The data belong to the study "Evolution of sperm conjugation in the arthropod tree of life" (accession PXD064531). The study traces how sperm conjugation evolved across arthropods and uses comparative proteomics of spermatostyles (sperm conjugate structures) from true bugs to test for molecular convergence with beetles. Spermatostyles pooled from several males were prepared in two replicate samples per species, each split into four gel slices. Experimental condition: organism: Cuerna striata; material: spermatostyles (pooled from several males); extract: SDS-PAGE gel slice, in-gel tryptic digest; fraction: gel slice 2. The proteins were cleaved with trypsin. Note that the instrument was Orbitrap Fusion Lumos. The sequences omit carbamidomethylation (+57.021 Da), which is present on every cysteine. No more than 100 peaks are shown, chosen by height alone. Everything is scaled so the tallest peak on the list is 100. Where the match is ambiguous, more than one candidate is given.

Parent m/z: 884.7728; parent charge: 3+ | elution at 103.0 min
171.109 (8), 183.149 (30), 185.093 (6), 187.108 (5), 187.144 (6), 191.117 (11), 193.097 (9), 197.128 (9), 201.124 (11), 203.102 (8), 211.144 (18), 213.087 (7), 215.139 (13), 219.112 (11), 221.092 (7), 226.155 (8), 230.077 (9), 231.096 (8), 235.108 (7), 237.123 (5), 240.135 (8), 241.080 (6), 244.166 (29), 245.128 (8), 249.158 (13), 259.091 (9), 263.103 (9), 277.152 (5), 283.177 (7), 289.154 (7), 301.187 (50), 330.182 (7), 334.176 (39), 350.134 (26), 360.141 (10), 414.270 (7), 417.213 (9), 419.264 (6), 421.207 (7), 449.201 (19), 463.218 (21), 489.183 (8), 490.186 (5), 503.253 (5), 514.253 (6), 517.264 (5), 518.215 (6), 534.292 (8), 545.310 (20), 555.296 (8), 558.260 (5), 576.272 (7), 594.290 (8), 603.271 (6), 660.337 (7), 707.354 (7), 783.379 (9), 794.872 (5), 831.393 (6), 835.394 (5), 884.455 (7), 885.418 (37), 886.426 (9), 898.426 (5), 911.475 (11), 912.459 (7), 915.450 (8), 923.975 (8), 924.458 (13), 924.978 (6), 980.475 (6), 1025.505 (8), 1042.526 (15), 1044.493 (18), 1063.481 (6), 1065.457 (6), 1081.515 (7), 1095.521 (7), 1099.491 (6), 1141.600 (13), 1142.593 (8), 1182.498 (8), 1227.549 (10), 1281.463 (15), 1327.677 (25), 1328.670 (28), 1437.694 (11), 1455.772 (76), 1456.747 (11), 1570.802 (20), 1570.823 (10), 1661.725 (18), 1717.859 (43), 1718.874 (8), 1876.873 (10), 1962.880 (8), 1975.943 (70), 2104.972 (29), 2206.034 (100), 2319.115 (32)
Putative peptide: LGYLTEEEFDKWVRPEDMLGPK (0.99)
Formula: C121H182N28O37S | Error: +0.9 ppm | Intensity explained: 59% | Source protein: Fumarase C C-terminal domain-containing protein (g.31437, A0A1B6FWX4) | Location: 115-136
Fragment assignments: 171.109: b2, 187.144: int(LT-28), 193.097: int(GY-28), 197.128: int(LT-18), 203.102: int(TE-28), 213.087: int(TE-18), 215.139: int(LT), 221.092: int(GY), 226.155: y2-18, 231.096: int(TE), 235.108: int(FD-28), 241.080: int(EE-18), 244.166: y2, 249.158: int(YL-28), 259.091: int(EE), 263.103: int(FD), 277.152: int(YL), 283.177: y3-18, 301.187: y3, 334.176: b3, 360.141: int(TEE), 414.270: y4, 489.183: int(TEEE), 490.186: int(TEEE) iso1, 545.310: y5, 660.337: y6, 915.450: y15-17(2+), 923.975: y15(2+), 1025.505: y9-17, 1042.526: y9, 1044.493: y17-17(2+), 1141.600: y10, 1327.677: y11, 1328.670: y11 iso1, 1455.772: y12, 1570.802: y13, 1717.859: y14, 1718.874: y14 iso1, 1975.943: y16, 2104.972: y17, 2206.034: y18, 2319.115: y19